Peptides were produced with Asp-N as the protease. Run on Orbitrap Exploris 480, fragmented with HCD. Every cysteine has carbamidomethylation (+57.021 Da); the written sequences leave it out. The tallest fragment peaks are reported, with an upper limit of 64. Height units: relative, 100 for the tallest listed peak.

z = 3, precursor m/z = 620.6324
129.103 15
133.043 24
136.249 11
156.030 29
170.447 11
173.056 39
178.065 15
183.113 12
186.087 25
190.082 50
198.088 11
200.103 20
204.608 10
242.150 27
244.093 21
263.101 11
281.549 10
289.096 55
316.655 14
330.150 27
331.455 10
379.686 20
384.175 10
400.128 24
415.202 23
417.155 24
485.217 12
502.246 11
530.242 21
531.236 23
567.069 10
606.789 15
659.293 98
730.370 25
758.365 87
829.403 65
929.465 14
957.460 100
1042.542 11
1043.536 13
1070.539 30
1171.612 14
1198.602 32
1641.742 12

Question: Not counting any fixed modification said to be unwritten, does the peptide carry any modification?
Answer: None.

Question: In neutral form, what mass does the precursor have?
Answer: Computed: 1858.875 Da. Method: (m/z − 1.00728) × 3.

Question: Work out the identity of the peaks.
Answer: y2 (190.082), b4 (531.236), b5 (659.293), b5++ (330.150), b6 (758.365), b6++ (379.686), b7 (829.403), b7++ (415.202), b8 (957.460), b9 (1070.539), b10 (1198.602), y2-NH3 (173.056), y3-NH3 (244.093), a6 (730.370), a8 (929.465), a9 (1042.542), int. AN (186.087), int. AQ (200.103), int. QI (242.150), int. QC (289.096), int. QCQ (417.155), int. QIQC (530.242), Imm-C(cam) (133.043)

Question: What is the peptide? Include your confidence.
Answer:
1. DRQMQVAQIQCQIANG	secure, 99%

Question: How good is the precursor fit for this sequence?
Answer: The theoretical value, m/z 620.6332, yields a relative error of -1.3 ppm.

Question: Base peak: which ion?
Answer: The ion observed at m/z 957.460 is b8. It represents the first 8 residues (DRQMQVAQ), charge 1+.

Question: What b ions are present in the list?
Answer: b4, b5, b6, b7, b8, b9 and b10.

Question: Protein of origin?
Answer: Enhancer of mRNA-decapping protein 4 isoform X1 (LOC113501101, A0A7E5WB31), residues 1190 to 1205.